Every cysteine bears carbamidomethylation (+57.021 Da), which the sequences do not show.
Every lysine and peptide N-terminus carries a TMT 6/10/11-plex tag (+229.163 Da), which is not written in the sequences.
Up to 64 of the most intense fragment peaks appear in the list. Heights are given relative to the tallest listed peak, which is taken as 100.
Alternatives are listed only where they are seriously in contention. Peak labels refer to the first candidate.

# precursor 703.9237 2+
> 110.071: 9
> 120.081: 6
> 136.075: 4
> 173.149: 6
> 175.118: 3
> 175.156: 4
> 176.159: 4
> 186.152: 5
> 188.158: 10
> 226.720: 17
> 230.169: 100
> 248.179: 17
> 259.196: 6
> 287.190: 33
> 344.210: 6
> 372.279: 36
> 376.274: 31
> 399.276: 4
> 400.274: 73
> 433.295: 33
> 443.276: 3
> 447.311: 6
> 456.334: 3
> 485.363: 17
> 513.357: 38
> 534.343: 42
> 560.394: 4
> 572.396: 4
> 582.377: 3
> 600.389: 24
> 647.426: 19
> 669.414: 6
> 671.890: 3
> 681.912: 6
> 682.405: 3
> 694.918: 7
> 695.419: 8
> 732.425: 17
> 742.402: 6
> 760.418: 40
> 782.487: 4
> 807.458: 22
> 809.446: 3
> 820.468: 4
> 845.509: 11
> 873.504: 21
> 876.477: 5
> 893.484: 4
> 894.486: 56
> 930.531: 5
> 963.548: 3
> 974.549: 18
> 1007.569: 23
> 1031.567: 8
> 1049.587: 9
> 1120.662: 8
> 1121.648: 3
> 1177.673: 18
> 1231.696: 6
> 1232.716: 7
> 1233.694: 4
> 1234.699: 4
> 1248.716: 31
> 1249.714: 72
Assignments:
* 230.169 = tag ion
* 400.274 = b(2)+
* 894.486 = y(6)+
* 534.343 = y(3)+
* 760.418 = b(5)+
* 513.357 = b(3)+
* 372.279 = a(2)+
* 433.295 = y(2)+
* 287.190 = b(1)+
* 376.274 = y(1)+
* 600.389 = b(4)+
* 1007.569 = y(7)+
* 807.458 = y(5)+
* 873.504 = b(6)+
* 647.426 = y(4)+
* 974.549 = b(7)+
* 732.425 = a(5)+
* 485.363 = a(3)+
* 845.509 = a(6)+
* 1031.567 = b(8)+
* 1120.662 = y(8)+
* 695.419 = p-H2O++ isotope
* 694.918 = p-H2O++
* 742.402 = b(5)-H2O+
* 259.196 = a(1)+
* 876.477 = y(6)-H2O+
* 572.396 = a(4)+
* 582.377 = b(4)-H2O+
* 1121.648 = y(8)+ isotope
Assignment: GLISCITGK 99%
Chemical formula: C56[13C]8H113N13[15N]2O17S
Precursor error: -2.9 ppm
Matched intensity: 70%
Bond coverage: 8 of 8
Residues whose order the peaks leave open: none

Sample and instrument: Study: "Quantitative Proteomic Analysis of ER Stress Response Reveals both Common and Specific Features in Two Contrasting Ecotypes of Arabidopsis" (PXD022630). This one is from Arabidopsis thaliana. Whole 9-day-old seedlings treated 12 h with 5 µg/mL tunicamycin or untreated; urea lysis, TCA precipitation, trypsin digestion, TMT labelling, high-pH reverse-phase fractionation, nanoLC-MS/MS on Q Exactive Plus. Recorded for this sample: material: whole seedlings. Protease used: trypsin. Fragmentation was done with HCD.